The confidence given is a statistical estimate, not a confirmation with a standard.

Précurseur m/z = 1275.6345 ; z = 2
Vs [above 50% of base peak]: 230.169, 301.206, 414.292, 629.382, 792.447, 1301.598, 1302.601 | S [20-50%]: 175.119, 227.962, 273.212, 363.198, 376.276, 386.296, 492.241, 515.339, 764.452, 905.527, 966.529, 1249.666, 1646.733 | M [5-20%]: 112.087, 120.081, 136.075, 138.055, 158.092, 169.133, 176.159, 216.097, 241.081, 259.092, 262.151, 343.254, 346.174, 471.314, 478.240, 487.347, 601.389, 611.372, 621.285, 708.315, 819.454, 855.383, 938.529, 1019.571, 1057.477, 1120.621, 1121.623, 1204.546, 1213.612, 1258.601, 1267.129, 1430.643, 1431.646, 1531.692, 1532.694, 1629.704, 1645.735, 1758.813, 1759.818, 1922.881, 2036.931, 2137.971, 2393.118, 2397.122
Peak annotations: y1 (175.12); y2 (262.15); y3 (363.20); y4 (492.24); y5 (621.29); y6 (708.32); y7 (855.38); y9 (1057.48); y10 (1204.55); y11 (1301.60); y12 (1430.64); y13 (1531.69); y14 (1645.74); y15 (1758.81); b1 (301.21); b2 (414.29); b3 (515.34); b4 (629.38); b5 (792.45); b6 (905.53); b7 (1019.57); b8 (1120.62); b9 (1249.67); y1-17 (158.09); y3-17 (346.17); b4-18 (611.37); a1 (273.21); a2 (386.30); a3 (487.35); a4 (601.39); a5 (764.45); parent-17(2+) (1267.13); int. TN (216.10); int. EE-18 (241.08); int. EE (259.09); imm R-17 (112.09); imm F (120.08); imm Y (136.08); tag ion (230.17); b8 iso1 (1121.62); y11 iso1 (1302.60); y12 iso1 (1431.65); y13 iso1 (1532.69); y14 iso1 (1646.73); y15 iso1 (1759.82)
Match: [TMT6plex]-ALTNYLNTEPFTTFSEETSR (prob. 99%)
PTMs: a TMT 6/10/11-plex tag on the N-terminus | Mass error: +2.2 ppm | Bonds covered: 18 of 19 | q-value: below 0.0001 | Stretches of unproven order: none

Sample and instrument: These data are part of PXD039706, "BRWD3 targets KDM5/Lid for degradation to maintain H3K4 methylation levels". Derived from Drosophila melanogaster. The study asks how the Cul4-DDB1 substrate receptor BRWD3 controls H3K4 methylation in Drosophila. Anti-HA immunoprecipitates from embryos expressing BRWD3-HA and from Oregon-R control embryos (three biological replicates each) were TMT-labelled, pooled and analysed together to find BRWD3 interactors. Sample conditions: material: embryos; time: 18-24 h after egg laying; extract: anti-HA immunoprecipitation; mixed conditions: BRWD3-HA IP and Oregon-R control IP, 3 replicates each. Peptides were generated by digestion with trypsin. Instrument used: Orbitrap Fusion. Fragmentation used: HCD.